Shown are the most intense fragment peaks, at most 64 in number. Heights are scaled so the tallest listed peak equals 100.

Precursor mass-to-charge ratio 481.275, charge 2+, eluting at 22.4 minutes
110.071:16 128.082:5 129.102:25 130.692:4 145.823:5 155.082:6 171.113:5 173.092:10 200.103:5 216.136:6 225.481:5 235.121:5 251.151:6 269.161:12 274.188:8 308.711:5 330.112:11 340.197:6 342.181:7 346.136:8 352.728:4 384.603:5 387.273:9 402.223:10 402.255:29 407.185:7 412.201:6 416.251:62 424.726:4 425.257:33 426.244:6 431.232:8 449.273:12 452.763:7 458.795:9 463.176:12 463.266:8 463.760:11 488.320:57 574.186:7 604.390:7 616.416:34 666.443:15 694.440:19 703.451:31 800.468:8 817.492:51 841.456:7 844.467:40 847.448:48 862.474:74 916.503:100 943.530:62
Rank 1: GSNSKTLRV
Estimated confidence: 0.99
PTMs: none
Explained intensity: 27%
Bonds covered: 8 of 8
Organism: Homo sapiens
Precursor neutral mass: 960.535 Da
Residues whose order the peaks leave open: none
Explained peaks:
y4 488.320
y7 817.492
b8 844.467
y5 616.416
y6 703.451
y3 387.273
y2 274.188
b4 346.136
y7-17 800.468
y8^2 452.763
y5^2 308.711

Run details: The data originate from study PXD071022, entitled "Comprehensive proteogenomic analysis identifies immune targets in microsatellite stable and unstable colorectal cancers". Species sampled: Homo sapiens. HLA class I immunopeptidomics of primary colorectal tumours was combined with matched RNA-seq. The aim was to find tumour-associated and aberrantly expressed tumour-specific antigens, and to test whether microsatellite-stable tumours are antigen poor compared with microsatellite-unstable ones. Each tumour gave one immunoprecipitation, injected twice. The sample: material: primary tumor tissue (colon); clinical group: mucinous adenocarcinoma; extract: HLA class I peptides (W6/32 immunoprecipitation). No protease was used to prepare these peptides. The peptides were measured on Orbitrap Ascend.